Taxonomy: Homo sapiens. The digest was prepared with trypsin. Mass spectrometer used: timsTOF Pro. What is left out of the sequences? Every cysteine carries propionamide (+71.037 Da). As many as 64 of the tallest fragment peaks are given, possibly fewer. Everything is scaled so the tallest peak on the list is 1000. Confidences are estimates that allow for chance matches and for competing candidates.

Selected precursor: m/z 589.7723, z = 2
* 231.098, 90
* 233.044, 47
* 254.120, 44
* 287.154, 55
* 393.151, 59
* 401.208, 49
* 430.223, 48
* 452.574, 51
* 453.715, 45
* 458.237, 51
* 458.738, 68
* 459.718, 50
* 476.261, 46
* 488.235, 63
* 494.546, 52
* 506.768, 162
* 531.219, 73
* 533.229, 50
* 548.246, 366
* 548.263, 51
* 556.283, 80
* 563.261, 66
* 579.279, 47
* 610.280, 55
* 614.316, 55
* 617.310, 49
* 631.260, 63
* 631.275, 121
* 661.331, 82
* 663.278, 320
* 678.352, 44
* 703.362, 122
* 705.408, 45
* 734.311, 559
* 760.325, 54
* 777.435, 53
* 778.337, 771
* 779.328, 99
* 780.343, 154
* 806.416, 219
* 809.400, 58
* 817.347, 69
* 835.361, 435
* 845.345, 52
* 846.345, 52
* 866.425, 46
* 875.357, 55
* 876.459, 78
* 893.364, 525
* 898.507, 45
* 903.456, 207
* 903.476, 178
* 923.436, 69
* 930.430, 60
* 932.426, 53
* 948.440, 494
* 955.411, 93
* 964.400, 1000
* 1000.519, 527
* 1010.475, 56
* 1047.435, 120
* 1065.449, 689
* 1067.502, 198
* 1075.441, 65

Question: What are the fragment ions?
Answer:
231.098,y2 +PD
631.275,y5 +RED
778.337,y6 +F
893.364,y7 +D
964.400,y8 +A
1065.449,y9 +T
533.229,y9^2+
401.208,b4
548.263,b5 +F
948.440,b8 +RED
760.325,y6-H2O
875.357,y7-H2O
1047.435,y9-H2O
930.430,b8-H2O
548.246,DFRE internal

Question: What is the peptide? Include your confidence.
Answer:
* LTADFREDPD (0.99)

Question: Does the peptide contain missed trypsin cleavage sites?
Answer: Number missed: 1, directly after R6.

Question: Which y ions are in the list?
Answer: y2, y5, y6, y7, y8 and y9.

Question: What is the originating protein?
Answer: Aspartate aminotransferase, cytoplasmic (GOT1, P17174), residues 21 to 30.

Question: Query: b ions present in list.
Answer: b4, b5 and b8.